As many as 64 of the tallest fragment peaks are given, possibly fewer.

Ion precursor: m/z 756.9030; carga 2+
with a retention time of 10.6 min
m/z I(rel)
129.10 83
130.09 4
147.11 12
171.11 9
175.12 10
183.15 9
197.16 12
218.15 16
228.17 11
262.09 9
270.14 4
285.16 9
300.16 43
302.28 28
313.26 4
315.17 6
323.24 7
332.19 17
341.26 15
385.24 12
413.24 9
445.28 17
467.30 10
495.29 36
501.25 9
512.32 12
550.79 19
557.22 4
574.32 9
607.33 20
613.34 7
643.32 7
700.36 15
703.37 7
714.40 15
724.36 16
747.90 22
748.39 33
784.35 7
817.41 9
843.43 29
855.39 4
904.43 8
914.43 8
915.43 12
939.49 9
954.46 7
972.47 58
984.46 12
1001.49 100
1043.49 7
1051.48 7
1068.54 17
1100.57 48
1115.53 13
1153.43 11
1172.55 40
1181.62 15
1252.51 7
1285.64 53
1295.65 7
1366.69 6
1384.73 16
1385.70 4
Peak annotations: 147.11 (y_1+ +K), 218.15 (y_2+ +A), 332.19 (y_3+ +N), 445.28 (y_4+ +L), 574.32 (y_5+ +E), 703.37 (y_6+ +E), 817.41 (y_7+ +N), 904.43 (y_8+ +S), 1001.49 (y_9+ +P), 501.25 (y_9++), 1115.53 (y_10+ +N), 1172.55 (y_11+ +G), 1285.64 (y_12+ +L), 643.32 (y_12++), 1384.73 (y_13+ +V), 228.17 (b_2+ +KV), 341.26 (b_3+ +L), 512.32 (b_5+ +GN), 939.49 (b_9+), 1068.54 (b_10+ +E), 1181.62 (b_11+ +L), 1295.65 (b_12+ +N), 1366.69 (b_13+ +A), 129.10 (y_1-H2O+), 130.09 (y_1-NH3+), 315.17 (y_3-NH3+), 984.46 (y_9-NH3+), 323.24 (b_3-H2O+), 495.29 (b_5-NH3+), 313.26 (a_3+), 747.90 (p-H2O++), 748.39 (p-NH3++), 171.11 (int LG), 285.16 (int LGN), 557.22 (int PSNEE)
Proposed peptide: KVLGNPSNEELNAK - 99%
Modifications: none
Formula: C64H109N19O23
Precursor error: -1.9 ppm
Matched intensity: 59%
From protein: Myosin light chain 1/3, skeletal muscle isoform (MYL1, P05976)
Species: Homo sapiens

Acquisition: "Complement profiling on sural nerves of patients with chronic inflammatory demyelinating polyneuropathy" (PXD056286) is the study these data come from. The sample was taken from Homo sapiens. The sample: material: sural nerve. Digestion of the proteins employed trypsin. The measurements used Q Exactive HF as the mass spectrometer and HCD for fragmentation.